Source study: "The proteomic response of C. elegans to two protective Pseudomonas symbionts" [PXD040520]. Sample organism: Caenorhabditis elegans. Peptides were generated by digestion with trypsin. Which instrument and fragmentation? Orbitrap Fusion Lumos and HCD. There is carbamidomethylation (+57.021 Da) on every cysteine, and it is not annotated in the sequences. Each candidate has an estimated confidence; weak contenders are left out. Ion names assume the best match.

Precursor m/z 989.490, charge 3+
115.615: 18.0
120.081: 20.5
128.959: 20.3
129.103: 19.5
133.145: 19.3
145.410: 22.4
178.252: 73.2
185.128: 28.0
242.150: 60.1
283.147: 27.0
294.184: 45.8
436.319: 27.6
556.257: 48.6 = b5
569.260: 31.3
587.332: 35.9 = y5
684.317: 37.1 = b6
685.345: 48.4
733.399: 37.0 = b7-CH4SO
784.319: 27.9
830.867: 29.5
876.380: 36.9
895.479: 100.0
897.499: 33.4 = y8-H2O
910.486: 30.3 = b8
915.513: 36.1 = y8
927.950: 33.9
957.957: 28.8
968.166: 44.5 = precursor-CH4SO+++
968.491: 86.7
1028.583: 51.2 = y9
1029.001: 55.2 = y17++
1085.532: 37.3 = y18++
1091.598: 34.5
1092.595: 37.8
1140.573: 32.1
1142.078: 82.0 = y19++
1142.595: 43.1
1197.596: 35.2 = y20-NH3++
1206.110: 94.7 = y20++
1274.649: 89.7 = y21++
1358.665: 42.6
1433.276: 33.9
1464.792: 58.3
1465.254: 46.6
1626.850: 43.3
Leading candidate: M[Oxidation]SALHQIIYTQPEWSVLSQIGNQLR plus a potassium ion in place of a proton (+37.956 Da), site not determined
Probability correct: 0.40
Other possibilities: another sequence or form (prob. 0.60)